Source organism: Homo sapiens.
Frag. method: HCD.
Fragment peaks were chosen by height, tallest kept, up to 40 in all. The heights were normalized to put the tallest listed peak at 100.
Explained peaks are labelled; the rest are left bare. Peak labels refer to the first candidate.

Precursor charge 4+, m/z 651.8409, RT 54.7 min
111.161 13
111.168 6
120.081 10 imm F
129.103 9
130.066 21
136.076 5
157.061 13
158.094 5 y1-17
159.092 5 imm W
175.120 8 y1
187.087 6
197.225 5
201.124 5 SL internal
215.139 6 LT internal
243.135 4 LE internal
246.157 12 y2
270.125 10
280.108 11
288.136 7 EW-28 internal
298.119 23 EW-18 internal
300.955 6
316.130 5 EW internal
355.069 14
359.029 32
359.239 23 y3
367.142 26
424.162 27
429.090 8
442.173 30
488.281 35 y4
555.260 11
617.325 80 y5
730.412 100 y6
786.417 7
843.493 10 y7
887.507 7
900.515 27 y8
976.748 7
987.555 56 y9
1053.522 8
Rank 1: (+42.01)-DGSLTGANLFRKEWSGLLEELAR (0.90)
Matched intensity: 60% | Protein: ATP-dependent 6-phosphofructokinase, platelet type (PFKP, Q01813) | Species: Homo sapiens | Precursor neutral mass: 2603.334 Da | Stretches of unproven order: D1-W14